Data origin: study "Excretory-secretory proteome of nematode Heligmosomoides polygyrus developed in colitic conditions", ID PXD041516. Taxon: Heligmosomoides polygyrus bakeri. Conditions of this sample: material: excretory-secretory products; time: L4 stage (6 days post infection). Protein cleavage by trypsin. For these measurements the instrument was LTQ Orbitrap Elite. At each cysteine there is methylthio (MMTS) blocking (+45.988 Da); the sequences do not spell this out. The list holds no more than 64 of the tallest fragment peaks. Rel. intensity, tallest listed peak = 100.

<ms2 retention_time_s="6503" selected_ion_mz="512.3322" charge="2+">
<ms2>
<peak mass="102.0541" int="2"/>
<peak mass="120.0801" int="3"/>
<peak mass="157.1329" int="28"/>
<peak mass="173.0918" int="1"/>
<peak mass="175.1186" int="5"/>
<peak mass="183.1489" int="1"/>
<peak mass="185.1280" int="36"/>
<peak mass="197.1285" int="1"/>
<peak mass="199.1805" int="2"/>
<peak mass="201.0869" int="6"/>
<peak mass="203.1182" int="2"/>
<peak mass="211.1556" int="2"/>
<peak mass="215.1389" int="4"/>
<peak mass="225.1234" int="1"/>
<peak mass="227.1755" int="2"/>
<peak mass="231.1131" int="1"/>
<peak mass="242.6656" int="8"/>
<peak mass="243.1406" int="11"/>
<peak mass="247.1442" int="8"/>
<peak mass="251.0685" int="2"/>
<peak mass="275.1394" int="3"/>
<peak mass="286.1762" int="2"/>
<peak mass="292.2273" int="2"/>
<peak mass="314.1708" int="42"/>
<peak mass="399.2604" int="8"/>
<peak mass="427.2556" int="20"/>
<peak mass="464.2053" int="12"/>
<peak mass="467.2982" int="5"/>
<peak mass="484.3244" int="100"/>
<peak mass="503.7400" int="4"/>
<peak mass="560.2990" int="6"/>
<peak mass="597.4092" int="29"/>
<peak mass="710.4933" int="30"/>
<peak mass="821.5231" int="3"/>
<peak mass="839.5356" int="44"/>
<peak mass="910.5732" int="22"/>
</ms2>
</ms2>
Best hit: LAQ(deam)LIPIVR [near certain]
Modifications: deamidation on Q3
Monoisotopic mass: 1022.6488 Da
Precursor mass error: +1.0 ppm
Explained intensity: 85%
Bond coverage: 6 of 8
Taxon: Heligmosomoides polygyrus
Observed mass: 1022.650 Da
Peak identities:
y1 +R	175.1186
y4 +PIV	484.3244
y4++	242.6656
y5 +I	597.4092
y6 +L	710.4933
y7 +Q(deam)	839.5356
y8 +A	910.5732
b2 +LA	185.1280
b3 +Q(deam)	314.1708
b4 +L	427.2556
y4-NH3	467.2982
a2	157.1329
a3	286.1762
a4	399.2604
internal-AQ(deam)-CO	173.0918
internal-LI-CO	199.1805
internal-AQ(deam)	201.0869
internal-LI	227.1755